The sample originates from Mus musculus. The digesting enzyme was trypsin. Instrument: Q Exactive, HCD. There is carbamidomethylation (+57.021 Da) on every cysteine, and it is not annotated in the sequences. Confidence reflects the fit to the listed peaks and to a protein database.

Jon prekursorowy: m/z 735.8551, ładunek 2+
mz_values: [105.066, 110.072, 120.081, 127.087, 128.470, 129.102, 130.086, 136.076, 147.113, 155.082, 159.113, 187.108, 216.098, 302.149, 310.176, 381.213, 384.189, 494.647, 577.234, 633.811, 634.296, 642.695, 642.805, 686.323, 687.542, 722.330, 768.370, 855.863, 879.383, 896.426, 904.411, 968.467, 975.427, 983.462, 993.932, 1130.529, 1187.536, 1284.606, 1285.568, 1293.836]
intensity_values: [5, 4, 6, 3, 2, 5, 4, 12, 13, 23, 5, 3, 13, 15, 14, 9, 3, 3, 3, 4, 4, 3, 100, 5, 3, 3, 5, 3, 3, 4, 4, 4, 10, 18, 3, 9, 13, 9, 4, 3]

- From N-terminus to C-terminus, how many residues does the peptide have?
  Number of residues: 13.

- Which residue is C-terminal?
  K (lysine).

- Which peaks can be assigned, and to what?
  147.113: y1
310.176: y2
381.213: y3
768.370: y6
896.426: y7
983.462: y8
1130.529: y9
1284.606: y11
642.805: y11++
686.323: y12++
187.108: b2
129.102: y1-H2O
130.086: y1-NH3
634.296: y11-NH3++
159.113: a2
127.087: int. PG-CO
155.082: int. PG
216.098: int. SQ
302.149: int. PGF
120.081: immonium F
136.076: immonium Y

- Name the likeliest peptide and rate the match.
  VSPGFSQNCLAYK (0.99)

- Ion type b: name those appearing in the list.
  b2.

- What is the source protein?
  Autotaxin (Enpp2, Q9R1E6), residues 658 to 670.